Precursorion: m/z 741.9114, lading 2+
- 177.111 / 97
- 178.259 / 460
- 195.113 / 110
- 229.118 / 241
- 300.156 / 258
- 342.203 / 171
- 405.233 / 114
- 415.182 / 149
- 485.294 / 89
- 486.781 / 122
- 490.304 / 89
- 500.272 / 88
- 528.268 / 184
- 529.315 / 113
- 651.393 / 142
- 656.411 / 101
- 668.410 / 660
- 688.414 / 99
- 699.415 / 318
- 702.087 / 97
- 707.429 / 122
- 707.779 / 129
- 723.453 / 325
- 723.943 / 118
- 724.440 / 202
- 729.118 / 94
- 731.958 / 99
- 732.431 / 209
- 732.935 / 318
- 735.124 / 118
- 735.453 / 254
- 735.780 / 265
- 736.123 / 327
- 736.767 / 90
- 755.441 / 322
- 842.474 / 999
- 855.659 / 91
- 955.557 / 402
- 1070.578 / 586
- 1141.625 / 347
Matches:
  IDIADISSPPVLSR 0.99
Formula: C65H111N17O22; Mass error: -0.5 ppm; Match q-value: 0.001; Source protein: Integrator complex subunit 14 (INTS14, Q96SY0); Location: 257-270; Species: Homo sapiens; Precursor neutral mass: 1481.808 Da; Stretches of unproven order: I1-D2, P9-R14
Fragment ions: [(668.41, "y6+"), (755.44, "y7+"), (842.47, "y8+"), (955.56, "y9+"), (1070.58, "y10+"), (1141.63, "y11+"), (229.12, "b2+"), (342.20, "b3+"), (528.27, "b5+"), (500.27, "a5+"), (195.11, "int. PP"), (300.16, "int. DIA"), (415.18, "int. DIAD")]

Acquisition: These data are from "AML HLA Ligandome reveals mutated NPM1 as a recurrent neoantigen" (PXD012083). Sample origin: Homo sapiens. Keep in mind that nobody digested this sample with a protease before measuring it. Fragmentation was done with HCD.